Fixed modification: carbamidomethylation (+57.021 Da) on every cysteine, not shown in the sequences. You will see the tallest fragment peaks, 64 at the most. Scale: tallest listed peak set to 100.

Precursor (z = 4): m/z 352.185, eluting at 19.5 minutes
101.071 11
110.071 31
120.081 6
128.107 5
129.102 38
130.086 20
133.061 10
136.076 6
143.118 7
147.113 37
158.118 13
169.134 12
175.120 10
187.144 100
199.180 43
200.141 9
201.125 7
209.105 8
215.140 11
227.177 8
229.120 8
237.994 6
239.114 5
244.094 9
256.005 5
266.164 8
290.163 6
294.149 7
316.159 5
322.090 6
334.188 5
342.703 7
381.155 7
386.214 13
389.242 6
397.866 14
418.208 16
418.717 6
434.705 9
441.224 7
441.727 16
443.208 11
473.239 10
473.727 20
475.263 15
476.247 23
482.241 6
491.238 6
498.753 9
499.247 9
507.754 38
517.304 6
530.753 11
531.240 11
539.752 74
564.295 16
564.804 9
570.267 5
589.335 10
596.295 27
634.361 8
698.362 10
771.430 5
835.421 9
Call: TLIDQHKEFM(+15.99)K
Confidence in the match: 99%
Formula: C62H100N16O19S; Matched intensity: 71%; Bond coverage: 9 of 10; From protein: Dystonin (DST, Q03001); Organism: Homo sapiens
Peak annotations:
101.071 11 Q immonium
110.071 31 H immonium
120.081 6 F immonium
128.107 5 unknown
129.102 38 y1-H2O
130.086 20 y1-NH3
133.061 10 unknown
136.076 6 unknown
143.118 7 unknown
147.113 37 y1
158.118 13 unknown
169.134 12 unknown
175.120 10 unknown
187.144 100 a2
199.180 43 int LI-CO
200.141 9 unknown
201.125 7 int ID-CO
209.105 8 unknown
215.140 11 b2
227.177 8 int LI
229.120 8 int ID
237.994 6 unknown
239.114 5 unknown
244.094 9 int DQ
256.005 5 unknown
266.164 8 int HK
290.163 6 unknown
294.149 7 y2
316.159 5 unknown
322.090 6 unknown
334.188 5 unknown
342.703 7 unknown
381.155 7 int DQH
386.214 13 y6-CH4SO^2
389.242 6 unknown
397.866 14 y9^3
418.208 16 y6^2
418.717 6 unknown
434.705 9 unknown
441.224 7 y3
441.727 16 unknown
443.208 11 unknown
473.239 10 y7-H2O^2
473.727 20 y7-NH3^2
475.263 15 unknown
476.247 23 unknown
482.241 6 y7^2
491.238 6 unknown
498.753 9 unknown
499.247 9 unknown
507.754 38 y8-CH4SO^2
517.304 6 unknown
530.753 11 y8-H2O^2
531.240 11 y8-NH3^2
539.752 74 y8^2
564.295 16 y9-CH4SO^2
564.804 9 unknown
570.267 5 y4
589.335 10 unknown
596.295 27 y9^2
634.361 8 y5-CH4SO
698.362 10 y5
771.430 5 unknown
835.421 9 y6

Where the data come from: Sample: Homo sapiens. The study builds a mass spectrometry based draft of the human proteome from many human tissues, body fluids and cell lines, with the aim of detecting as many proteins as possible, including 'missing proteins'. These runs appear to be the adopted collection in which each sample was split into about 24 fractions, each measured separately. Protease for the digest: trypsin. The fragmentation method was HCD.